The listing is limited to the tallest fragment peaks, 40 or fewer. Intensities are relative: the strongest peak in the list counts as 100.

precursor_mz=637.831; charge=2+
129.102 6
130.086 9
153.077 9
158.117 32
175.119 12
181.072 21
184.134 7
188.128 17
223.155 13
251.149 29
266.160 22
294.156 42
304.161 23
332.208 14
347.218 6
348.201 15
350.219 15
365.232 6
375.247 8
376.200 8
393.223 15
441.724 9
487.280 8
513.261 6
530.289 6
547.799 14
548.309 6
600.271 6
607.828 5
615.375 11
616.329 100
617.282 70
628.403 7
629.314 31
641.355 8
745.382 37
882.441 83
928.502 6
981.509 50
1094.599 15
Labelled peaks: y1 +R 175.119, y2 +E 304.161, y5 +PSE 617.282, y6 +K 745.382, y7 +H 882.441, y7++ 441.724, y8 +V 981.509, y9 +L 1094.599, y9++ 547.799, b1 +(+43.01)-H 181.072, b2 +L 294.156, b3 +V 393.223, b5-NH3 641.355, a1 153.077, a2 266.160, a3 365.232, prec-NH3++ 629.314, int. LVH 350.219
First choice: (+43.01)-HLVHKPSEER [99%]
Mods: carbamylation on the N-terminus
Chemical formula: C54H87N19O17
Calculated monoisotopic mass: 1273.6527 Da
Bond coverage: 7 of 9
Source protein: Ribonucleoside-diphosphate reductase subunit M2 (RRM2, P31350)
Protein positions: 279-288
Protein's organism: Homo sapiens

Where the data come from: In terms of species, the sample is from Homo sapiens. Sample conditions: run type: fraction series; strain: HEK293; material: cells; dose: 250 µg peptide; fraction: 05. Peptides were produced with trypsin as the protease. Fragmentation method: HCD.